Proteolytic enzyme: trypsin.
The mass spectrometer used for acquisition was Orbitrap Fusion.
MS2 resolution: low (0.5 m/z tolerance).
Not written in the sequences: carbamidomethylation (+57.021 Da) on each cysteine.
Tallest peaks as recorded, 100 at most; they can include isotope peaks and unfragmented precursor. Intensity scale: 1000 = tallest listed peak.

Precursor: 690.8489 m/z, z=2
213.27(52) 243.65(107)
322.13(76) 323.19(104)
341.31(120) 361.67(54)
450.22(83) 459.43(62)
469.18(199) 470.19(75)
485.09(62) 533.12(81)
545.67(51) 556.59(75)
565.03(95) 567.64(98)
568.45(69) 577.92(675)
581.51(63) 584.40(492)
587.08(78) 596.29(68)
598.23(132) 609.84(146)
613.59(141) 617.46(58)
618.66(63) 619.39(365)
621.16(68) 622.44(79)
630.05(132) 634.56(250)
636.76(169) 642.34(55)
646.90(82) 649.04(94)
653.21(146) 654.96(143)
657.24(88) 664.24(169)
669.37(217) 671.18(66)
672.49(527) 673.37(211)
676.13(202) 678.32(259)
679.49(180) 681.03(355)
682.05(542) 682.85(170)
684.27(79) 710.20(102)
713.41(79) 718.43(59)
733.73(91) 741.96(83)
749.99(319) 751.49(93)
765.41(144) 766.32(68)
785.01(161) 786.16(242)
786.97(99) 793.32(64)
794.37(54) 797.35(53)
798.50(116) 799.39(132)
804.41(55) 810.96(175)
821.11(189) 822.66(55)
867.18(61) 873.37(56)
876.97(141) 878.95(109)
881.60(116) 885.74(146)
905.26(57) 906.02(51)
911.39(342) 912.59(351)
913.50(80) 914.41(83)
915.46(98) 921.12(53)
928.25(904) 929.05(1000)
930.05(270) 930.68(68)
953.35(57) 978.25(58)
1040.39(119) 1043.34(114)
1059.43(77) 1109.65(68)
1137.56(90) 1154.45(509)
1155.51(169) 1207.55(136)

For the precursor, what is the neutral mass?
Neutral mass = 2 × (m/z − 1.00728) = 1379.683 Da.

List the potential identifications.
LINENQAEFFR
Certainty: firm

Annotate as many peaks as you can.
322.13: y2
469.18: y3
598.23: y4
669.37: y5
797.35: y6
911.39: y7
1040.39: y8
1154.45: y9
577.92: y9++
634.56: y10++
341.31: b3
584.40: b5
912.59: b8
1059.43: b9
323.19: b3-H2O
765.41: b7-H2O
682.05: prec-H2O++
913.50: b8 isotope
1155.51: y9 isotope

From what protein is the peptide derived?
Ubiquitin receptor RAD23 (KP509_13G041900, A0A8T2TI85), residues 297 to 307.

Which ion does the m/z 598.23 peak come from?
You are looking at y4 at m/z 598.23, which corresponds to the last 4 residues (EFFR), charge 1+.

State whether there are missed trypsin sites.
None.

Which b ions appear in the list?
b3, b5, b8 and b9.